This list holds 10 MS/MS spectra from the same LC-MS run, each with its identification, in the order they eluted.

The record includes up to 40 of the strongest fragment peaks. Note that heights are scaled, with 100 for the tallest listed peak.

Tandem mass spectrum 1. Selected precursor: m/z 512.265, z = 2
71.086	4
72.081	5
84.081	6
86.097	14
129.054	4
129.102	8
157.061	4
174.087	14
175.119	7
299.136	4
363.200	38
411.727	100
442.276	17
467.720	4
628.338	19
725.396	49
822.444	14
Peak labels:
y1: 175.12
y4: 442.28
y6: 628.34
y7: 725.40
y7^2+: 363.20
y8: 822.44
y8^2+: 411.73
b3: 299.14
a2: 174.09
imm V: 72.08
Possible sequences:
  NSPPDAPAVR - confident, 99%
Modifications: none
Formula: C43H70N14O15

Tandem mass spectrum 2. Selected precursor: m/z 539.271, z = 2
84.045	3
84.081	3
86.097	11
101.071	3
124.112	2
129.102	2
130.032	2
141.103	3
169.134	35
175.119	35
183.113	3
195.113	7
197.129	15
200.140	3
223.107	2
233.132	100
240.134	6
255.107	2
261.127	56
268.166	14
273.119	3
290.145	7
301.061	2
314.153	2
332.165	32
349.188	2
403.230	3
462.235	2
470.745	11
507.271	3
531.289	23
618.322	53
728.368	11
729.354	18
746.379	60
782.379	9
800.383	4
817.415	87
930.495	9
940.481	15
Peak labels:
y1: 175.12
y2: 290.15
y3: 403.23
y5: 531.29
y6: 618.32
y7: 746.38
y8: 817.42
y9: 930.50
b2: 261.13
b3: 332.17
y2-NH3: 273.12
y7-H2O: 728.37
y7-NH3: 729.35
y8-NH3: 800.38
b2-CH4SO: 197.13
b3-CH4SO: 268.17
b3-H2O: 314.15
a2: 233.13
prec-CH4SO^2+: 507.27
imm Q-NH3: 84.05
imm L/I: 86.10
imm Q: 101.07
Possible sequences:
  M[Oxidation]LAQSGAIDR - confident, 99%
Modifications: oxidation on M1
Formula: C43H76N14O16S

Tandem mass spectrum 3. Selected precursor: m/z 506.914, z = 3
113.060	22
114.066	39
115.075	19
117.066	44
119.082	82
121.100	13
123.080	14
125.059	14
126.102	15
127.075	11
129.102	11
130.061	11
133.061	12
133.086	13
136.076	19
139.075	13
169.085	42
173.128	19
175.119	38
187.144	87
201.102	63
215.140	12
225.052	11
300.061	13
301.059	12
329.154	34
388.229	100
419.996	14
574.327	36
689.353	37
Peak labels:
y1: 175.12
y4: 388.23
y6: 574.33
y7: 689.35
b2: 215.14
a2: 187.14
imm Y: 136.08
Possible sequences:
  TIYYM[Oxidation]AADSVAAAR - fairly confident, 90%
Modifications: oxidation on M5
Formula: C66H103N17O22S

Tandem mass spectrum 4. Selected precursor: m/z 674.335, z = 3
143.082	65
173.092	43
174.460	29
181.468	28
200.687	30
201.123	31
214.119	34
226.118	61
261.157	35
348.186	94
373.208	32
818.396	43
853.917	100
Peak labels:
y2: 261.16
y3: 348.19
y15^2+: 818.40
y16^2+: 853.92
b2: 143.08
b3: 214.12
internal AT: 173.09
internal LS: 201.12
Possible sequences:
  AAATAAEEDALKEAM[Oxidation]ALSNK - fairly confident, 90%
Modifications: oxidation on M15
Formula: C83H141N23O33S

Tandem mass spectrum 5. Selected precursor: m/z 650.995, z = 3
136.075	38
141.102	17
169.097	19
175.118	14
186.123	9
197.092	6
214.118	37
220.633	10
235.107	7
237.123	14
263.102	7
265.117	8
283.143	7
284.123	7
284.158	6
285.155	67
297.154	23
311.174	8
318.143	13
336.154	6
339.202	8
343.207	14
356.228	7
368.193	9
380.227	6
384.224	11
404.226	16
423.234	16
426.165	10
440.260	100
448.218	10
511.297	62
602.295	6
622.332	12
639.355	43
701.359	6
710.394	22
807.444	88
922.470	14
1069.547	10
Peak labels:
y1: 175.12
y3: 343.21
y4: 440.26
y4^2+: 220.63
y5: 511.30
y6: 639.36
y7: 710.39
y8: 807.44
y8^2+: 404.23
y9: 922.47
y10: 1069.55
b2: 214.12
b3: 285.16
b4: 384.22
y4-NH3: 423.23
y6-NH3: 622.33
b2-NH3: 197.09
b7-H2O: 701.36
a2: 186.12
a4: 356.23
internal PA-CO: 141.10
internal PA: 169.10
internal YA: 235.11
internal TY-CO: 237.12
internal FD: 263.10
internal TY: 265.12
internal DPA: 284.12
internal PAQ: 297.15
internal YAT-H2O: 318.14
internal YAT: 336.15
internal PAQA: 368.19
internal YFD: 426.17
internal NAVY: 448.22
imm Y: 136.08
Possible sequences:
  VNAVYATYFDPAQAPPAR - confident, 99%
Modifications: none
Formula: C90H131N23O26

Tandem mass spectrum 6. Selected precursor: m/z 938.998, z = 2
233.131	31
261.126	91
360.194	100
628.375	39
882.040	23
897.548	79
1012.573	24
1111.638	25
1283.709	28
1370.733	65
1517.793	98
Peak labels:
y6: 628.38
y9: 897.55
y10: 1012.57
y11: 1111.64
y13: 1283.71
y14: 1370.73
y15: 1517.79
b2: 261.13
b3: 360.19
a2: 233.13
Possible sequences:
  M[Oxidation]LVFSGDVDGIVPVVGTR - fairly confident, 90%
Modifications: oxidation on M1
Formula: C83H137N21O26S

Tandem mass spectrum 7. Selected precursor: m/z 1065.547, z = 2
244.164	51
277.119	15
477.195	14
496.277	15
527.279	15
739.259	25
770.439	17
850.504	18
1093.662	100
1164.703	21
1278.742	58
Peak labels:
y2: 244.16
y8: 770.44
y11: 1093.66
y12: 1164.70
y13: 1278.74
b2: 277.12
b4: 477.20
b6: 739.26
internal PLLGD: 496.28
Possible sequences:
  FEEAM[Oxidation]DINAPLLGDVAALPK - fairly confident, 90%
Modifications: oxidation on M5
Formula: C95H152N22O31S

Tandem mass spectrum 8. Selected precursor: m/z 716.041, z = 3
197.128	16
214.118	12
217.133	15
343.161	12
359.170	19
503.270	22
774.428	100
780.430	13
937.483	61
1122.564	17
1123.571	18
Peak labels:
y4: 503.27
y7: 774.43
y8: 937.48
y10: 1122.56
b2: 214.12
b3: 343.16
b7: 780.43
internal PV: 197.13
internal PFN: 359.17
y10 M+1: 1123.57
Possible sequences:
  VNEQPVLPFNAYGTLAWAR - fairly confident, 90%
Modifications: none
Formula: C100H148N26O27

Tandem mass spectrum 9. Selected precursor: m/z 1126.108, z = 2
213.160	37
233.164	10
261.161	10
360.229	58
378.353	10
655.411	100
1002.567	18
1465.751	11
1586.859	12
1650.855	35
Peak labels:
y6: 655.41
y9: 1002.57
y16: 1650.86
b2: 213.16
b3: 360.23
y16-CH4SO: 1586.86
internal LF-CO: 233.16
internal LF: 261.16
Possible sequences:
  VLFLQGGASTQFSM[Oxidation]IPLNLAK - fairly confident, 90%
Modifications: oxidation on M14
Formula: C103H167N25O29S

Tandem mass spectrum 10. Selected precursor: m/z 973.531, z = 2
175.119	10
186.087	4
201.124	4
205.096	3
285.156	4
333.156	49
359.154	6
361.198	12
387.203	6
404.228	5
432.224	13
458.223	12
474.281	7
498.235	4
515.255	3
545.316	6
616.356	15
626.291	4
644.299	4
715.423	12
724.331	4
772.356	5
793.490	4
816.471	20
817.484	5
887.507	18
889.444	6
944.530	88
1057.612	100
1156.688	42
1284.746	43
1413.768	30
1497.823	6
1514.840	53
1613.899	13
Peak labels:
y1: 175.12
y2: 361.20
y3: 474.28
y4: 545.32
y5: 616.36
y6: 715.42
y7: 816.47
y8: 887.51
y9: 944.53
y10: 1057.61
y11: 1156.69
y12: 1284.75
y14: 1514.84
y15: 1613.90
b2: 205.10
b3: 333.16
b4: 432.22
b8: 889.44
b5-H2O: 515.26
b6-H2O: 644.30
b7-H2O: 772.36
a4: 404.23
internal GQ: 186.09
internal VT: 201.12
internal GQV: 285.16
internal TEQ: 359.15
internal QVTE: 458.22
Possible sequences:
  FGQVTEQVIGATVAALWR - confident, 99%
Modifications: none
Formula: C89H140N24O25

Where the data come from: The sample analysed here came from Chlamydomonas reinhardtii. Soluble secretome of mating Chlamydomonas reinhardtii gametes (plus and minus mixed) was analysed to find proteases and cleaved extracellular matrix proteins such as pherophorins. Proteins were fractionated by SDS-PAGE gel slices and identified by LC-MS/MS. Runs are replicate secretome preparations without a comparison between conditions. Sample conditions: material: soluble secretome of mating gametes; extract: SDS-PAGE gel slice, tryptic digest. Digest: trypsin. Note that the instrument was Orbitrap Fusion.